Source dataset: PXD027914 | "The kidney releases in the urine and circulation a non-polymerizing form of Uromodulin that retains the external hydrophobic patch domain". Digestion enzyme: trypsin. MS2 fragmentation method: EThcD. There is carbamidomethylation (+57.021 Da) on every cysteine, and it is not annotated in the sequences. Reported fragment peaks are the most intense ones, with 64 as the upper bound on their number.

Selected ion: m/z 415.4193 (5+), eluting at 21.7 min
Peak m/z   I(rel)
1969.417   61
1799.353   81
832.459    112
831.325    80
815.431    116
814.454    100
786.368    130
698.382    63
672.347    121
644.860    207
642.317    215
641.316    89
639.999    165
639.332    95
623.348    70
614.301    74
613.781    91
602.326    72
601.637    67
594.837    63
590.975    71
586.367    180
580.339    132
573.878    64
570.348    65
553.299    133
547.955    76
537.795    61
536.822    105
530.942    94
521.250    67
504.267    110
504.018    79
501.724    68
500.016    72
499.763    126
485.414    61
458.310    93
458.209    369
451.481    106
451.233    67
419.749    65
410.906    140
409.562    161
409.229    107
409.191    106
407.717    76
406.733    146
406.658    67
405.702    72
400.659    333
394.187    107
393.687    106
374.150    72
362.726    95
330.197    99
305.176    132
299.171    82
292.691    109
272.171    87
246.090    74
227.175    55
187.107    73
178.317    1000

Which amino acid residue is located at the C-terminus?
Arginine, i.e. R.

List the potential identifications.
#1 MRESHQESKPLIHLDPR: confident

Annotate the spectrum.
mz,ion
272.171,y2
305.176,c2
393.687,c6^2
394.187,c6^2 13C
458.209,c7^2
501.724,c8^2
521.250,c4
530.942,c13^3
536.822,z9^2
580.339,z10^2
614.301,c10^2
639.332,c16^3
644.860,z11^2
786.368,c6

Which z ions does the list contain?
z9, z10 and z11.

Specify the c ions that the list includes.
c2, c4, c6, c7, c8, c10, c13 and c16.

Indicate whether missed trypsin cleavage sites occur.
The enzyme failed to cut after R2, giving a count of 1.